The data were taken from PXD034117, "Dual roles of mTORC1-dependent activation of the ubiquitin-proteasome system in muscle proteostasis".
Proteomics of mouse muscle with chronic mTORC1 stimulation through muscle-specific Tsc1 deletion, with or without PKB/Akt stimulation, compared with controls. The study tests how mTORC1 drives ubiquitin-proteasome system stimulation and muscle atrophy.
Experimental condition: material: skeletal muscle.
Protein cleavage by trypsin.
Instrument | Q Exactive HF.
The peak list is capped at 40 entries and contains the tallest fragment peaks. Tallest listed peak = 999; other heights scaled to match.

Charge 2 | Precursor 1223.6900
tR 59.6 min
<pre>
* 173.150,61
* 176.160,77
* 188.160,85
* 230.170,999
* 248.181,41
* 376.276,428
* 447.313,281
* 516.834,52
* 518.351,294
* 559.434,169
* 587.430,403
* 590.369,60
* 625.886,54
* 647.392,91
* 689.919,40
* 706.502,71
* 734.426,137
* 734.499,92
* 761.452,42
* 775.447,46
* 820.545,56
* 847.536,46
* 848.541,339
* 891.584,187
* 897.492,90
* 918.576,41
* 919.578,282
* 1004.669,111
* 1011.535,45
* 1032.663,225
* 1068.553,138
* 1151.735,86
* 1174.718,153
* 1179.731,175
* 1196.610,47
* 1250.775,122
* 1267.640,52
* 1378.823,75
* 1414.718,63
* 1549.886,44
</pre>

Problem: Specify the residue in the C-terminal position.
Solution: Lysine (K).

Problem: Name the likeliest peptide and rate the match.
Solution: [TMT6plex]-K[TMT6plex]FNALFAQGNYSEAAK[TMT6plex] - confident, 99%

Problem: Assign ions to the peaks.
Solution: 230.170 tag ion, 376.276 y1, 587.430 b1, 848.541 b3, 518.351 y3, 919.578 b4, 447.313 y2, 1032.663 b5, 891.584 a4, 1179.731 b6, 559.434 a1, 1068.553 y8, 734.426 y5, 1250.775 b7, 1004.669 a5, 734.499 b2, 647.392 y4, 897.492 y6, 1151.735 a6, 1378.823 b8, 706.502 a2, 1414.718 y11, 820.545 a3, 1267.640 y10, 1196.610 y9, 775.447 b10(2+), 1011.535 y7, 1549.886 b10, 689.919 b8(2+)